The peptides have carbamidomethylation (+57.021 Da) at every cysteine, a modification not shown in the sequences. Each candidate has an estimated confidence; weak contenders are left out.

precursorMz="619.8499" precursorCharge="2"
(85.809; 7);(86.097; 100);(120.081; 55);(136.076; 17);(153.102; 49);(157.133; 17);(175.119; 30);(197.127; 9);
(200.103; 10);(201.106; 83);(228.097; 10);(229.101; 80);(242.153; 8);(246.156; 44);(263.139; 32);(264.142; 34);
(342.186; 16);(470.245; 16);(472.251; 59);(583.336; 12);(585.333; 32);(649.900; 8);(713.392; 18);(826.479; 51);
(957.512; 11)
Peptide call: LAPMLQIPEAR - 0.99
Modifications: none | Formula: C55H95N15O15S | Error: -0.0 ppm | Matched intensity: 69% | Bond coverage: 7 of 10 | Observed mass: 1237.685 Da | Order not shown by the fragments: L1-P3, P8-E9
Matched peaks: {"86.097": "immonium L/I", "157.133": "a2", "175.119": "y1", "201.106": "PM-CO internal", "229.101": "PM internal", "246.156": "y2", "342.186": "PML internal", "470.245": "PMLQ internal", "472.251": "y4", "585.333": "y5", "713.392": "y6", "826.479": "y7", "957.512": "y8"}

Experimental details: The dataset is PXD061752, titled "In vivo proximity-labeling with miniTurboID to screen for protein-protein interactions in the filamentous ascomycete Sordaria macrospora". The biological source of the sample is Sordaria macrospora. Proximity labeling (BioID) with a smaller miniTurboID biotin ligase was tested in the filamentous fungus Sordaria macrospora, using the STRIPAK interactor SCI1 as bait. Strains expressing SCI1-TurboID, SCI1-miniTurboID (complementing a sci1 deletion) or free TurboID (control) were grown in three biological replicates, and biotinylated proteins were enriched and identified by label-free LC-MS. Sample details: material: mycelium, biotin affinity-enriched proteins; medium: Biomalt maize medium. The proteins were cleaved with trypsin. Instrument used: Q Exactive HF. Charge deconvolution was applied to those fragments whose charge was readable.